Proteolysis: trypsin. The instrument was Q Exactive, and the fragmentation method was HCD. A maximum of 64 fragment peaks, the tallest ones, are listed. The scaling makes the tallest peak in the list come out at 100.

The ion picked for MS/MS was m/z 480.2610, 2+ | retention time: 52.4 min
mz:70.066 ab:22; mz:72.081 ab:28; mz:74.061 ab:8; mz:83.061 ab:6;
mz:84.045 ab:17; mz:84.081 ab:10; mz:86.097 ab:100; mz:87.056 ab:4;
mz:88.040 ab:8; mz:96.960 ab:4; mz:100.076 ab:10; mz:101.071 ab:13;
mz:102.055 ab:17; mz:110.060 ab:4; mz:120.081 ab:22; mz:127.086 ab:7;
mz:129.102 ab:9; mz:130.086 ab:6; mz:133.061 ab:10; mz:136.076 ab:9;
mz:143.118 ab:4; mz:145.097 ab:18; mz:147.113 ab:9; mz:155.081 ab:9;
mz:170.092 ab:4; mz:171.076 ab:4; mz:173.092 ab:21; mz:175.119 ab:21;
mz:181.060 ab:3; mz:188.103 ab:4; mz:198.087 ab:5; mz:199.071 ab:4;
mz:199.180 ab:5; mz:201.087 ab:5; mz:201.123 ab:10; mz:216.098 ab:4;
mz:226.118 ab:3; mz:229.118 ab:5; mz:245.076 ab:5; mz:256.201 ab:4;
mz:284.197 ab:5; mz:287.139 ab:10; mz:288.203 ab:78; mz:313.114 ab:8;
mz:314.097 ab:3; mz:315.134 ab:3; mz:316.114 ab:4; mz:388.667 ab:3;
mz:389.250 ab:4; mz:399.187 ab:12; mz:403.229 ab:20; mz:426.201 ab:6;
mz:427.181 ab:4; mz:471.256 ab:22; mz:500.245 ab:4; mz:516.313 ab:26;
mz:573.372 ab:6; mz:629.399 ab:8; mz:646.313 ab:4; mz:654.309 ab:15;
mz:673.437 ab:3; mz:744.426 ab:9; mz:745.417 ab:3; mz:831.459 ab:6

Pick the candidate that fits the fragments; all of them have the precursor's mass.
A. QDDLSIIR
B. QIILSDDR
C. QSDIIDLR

Option: C; peptide: QSDIIDLR. A count of matched b and y ions gives 3 for A, 2 for B and 8 for C.

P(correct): 0.99
Peak annotations: imm Q-NH3 at 84.045; imm L/I at 86.097; imm D at 88.040; a1 at 101.071; y1 at 175.119; a2 at 188.103; b2-H2O at 198.087; b2-NH3 at 199.071; internal DI-CO at 201.123; b2 at 216.098; internal DI at 229.118; y2 at 288.203; b3-H2O at 313.114; b3-NH3 at 314.097; y3 at 403.229; b4-H2O at 426.201; b4-NH3 at 427.181; parent-H2O++ at 471.256; y4 at 516.313; y5 at 629.399; b6-H2O at 654.309; y6 at 744.426; y7 at 831.459